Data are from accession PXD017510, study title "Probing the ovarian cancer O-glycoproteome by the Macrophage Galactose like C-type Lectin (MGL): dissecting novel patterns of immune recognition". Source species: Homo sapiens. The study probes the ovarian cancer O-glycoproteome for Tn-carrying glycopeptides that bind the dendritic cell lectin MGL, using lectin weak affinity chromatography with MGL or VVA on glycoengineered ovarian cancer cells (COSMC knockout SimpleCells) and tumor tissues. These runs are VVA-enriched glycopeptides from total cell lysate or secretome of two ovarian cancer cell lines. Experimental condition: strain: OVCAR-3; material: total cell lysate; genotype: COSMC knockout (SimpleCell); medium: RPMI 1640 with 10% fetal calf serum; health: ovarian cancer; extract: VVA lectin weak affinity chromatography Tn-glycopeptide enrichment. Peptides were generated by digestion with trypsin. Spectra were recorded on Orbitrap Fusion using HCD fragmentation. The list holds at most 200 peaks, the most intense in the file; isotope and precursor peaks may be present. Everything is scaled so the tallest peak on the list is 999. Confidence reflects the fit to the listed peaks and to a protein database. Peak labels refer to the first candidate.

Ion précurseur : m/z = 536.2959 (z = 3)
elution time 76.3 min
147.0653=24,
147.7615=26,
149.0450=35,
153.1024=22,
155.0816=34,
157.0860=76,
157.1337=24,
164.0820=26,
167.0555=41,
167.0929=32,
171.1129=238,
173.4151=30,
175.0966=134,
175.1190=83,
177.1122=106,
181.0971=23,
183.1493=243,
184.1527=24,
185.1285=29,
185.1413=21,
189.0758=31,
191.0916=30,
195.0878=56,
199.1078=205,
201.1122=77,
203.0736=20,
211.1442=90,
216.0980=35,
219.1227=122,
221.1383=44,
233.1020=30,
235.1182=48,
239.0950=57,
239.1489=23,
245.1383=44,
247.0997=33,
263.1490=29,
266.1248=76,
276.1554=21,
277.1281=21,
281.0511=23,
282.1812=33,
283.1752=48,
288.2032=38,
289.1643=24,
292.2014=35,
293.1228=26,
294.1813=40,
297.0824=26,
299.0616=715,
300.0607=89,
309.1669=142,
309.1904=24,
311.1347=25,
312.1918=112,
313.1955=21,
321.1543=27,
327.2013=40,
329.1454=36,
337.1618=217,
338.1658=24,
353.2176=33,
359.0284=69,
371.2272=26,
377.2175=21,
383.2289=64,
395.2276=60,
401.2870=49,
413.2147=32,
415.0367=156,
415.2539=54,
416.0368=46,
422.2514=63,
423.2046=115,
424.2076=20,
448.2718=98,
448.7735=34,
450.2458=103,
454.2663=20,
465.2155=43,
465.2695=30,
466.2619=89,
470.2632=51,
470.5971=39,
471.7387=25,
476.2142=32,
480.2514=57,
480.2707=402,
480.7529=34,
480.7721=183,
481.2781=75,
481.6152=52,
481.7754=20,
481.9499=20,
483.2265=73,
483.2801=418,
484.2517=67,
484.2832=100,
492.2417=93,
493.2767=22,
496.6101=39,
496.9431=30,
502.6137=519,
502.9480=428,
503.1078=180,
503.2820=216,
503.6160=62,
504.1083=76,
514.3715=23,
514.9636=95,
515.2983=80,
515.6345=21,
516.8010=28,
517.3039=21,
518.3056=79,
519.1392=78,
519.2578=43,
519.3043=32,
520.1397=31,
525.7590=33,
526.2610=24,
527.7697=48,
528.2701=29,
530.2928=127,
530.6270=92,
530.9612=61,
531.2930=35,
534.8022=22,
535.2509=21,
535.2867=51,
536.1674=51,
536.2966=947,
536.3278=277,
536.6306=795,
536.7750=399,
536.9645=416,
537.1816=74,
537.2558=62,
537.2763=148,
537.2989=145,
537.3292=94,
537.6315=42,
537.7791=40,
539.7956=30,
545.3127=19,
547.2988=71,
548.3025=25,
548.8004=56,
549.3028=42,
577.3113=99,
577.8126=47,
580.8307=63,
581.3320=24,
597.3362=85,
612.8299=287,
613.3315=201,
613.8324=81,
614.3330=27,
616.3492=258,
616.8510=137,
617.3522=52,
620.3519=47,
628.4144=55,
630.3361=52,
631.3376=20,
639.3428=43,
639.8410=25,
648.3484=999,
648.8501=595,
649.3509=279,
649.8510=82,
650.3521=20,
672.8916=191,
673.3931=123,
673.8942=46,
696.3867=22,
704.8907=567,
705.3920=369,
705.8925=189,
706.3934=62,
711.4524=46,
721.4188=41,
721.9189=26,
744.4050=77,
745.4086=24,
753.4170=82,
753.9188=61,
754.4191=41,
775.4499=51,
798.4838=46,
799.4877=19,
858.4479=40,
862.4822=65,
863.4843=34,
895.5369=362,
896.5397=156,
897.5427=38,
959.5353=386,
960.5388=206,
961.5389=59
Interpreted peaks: {"175.1190": "y1 +R", "288.2032": "y2 +L", "401.2870": "y3 +L", "514.3715": "y4 +L", "628.4144": "y5 +N", "775.4499": "y6 +M(ox)", "862.4822": "y7 +S", "959.5353": "y8 +P", "480.2707": "y8++", "548.8004": "y9++ +H", "577.3113": "y10++ +G", "612.8299": "y11++ +A", "704.8907": "y13++ +IA", "470.2632": "y13+++", "753.4170": "y14++ +P", "502.6137": "y14+++", "199.1078": "b2 +TP", "312.1918": "b3 +I", "383.2289": "b4 +A", "454.2663": "b5 +A", "648.3484": "b7 +GH", "711.4524": "y6-CH4SO", "798.4838": "y7-CH4SO", "895.5369": "y8-CH4SO", "448.2718": "y8-CH4SO++", "516.8010": "y9-CH4SO++", "539.7956": "y9-H2O++", "545.3127": "y10-CH4SO++", "580.8307": "y11-CH4SO++", "639.3428": "y12-H2O++", "672.8916": "y13-CH4SO++", "721.4188": "y14-CH4SO++", "744.4050": "y14-H2O++", "181.0971": "b2-H2O", "294.1813": "b3-H2O", "493.2767": "b6-H2O", "630.3361": "b7-H2O", "171.1129": "a2", "620.3519": "a7", "514.9636": "prec-CH4SO+++", "530.2928": "prec-H2O+++", "536.2966": "prec+++", "266.1248": "int. AGH", "282.1812": "int. PIA", "337.1618": "int. AAGH", "353.2176": "int. PIAA", "547.2988": "int. PIAAGH", "313.1955": "b3 isotope", "338.1658": "int. AAGH isotope", "448.7735": "y8-CH4SO++ isotope", "470.5971": "y13+++ isotope", "480.7721": "y8++ isotope", "481.2781": "y8++ 2nd isotope", "481.7754": "y8++ 3rd isotope", "502.9480": "y14+++ isotope", "503.2820": "y14+++ 2nd isotope", "503.6160": "y14+++ 3rd isotope", "515.2983": "prec-CH4SO+++ isotope", "515.6345": "prec-CH4SO+++ 2nd isotope", "517.3039": "y9-CH4SO++ isotope", "530.6270": "prec-H2O+++ isotope", "530.9612": "prec-H2O+++ 2nd isotope", "531.2930": "prec-H2O+++ 3rd isotope", "536.6306": "prec+++ isotope", "536.9645": "prec+++ 2nd isotope", "548.3025": "int. PIAAGH isotope", "549.3028": "y9++ isotope", "577.8126": "y10++ isotope", "581.3320": "y11-CH4SO++ isotope", "613.3315": "y11++ isotope", "613.8324": "y11++ 2nd isotope", "614.3330": "y11++ 3rd isotope", "631.3376": "b7-H2O isotope", "639.8410": "y12-H2O++ isotope", "649.3509": "b7 isotope", "650.3521": "b7 2nd isotope", "673.3931": "y13-CH4SO++ isotope", "673.8942": "y13-CH4SO++ 2nd isotope", "705.3920": "y13++ isotope", "705.8925": "y13++ 2nd isotope", "706.3934": "y13++ 3rd isotope", "721.9189": "y14-CH4SO++ isotope", "753.9188": "y14++ isotope", "754.4191": "y14++ 2nd isotope", "799.4877": "y7-CH4SO isotope", "863.4843": "y7 isotope", "896.5397": "y8-CH4SO isotope", "897.5427": "y8-CH4SO 2nd isotope", "960.5388": "y8 isotope", "961.5389": "y8 2nd isotope"}
Peptide: TPIAAGHPSM(ox)NLLLR (prob. 0.99)
Modifications: oxidation on M10 | Molecular formula: C70H119N21O20S | Mass error: -0.1 ppm | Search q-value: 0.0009 | Organism: Homo sapiens | Order taken from the database: none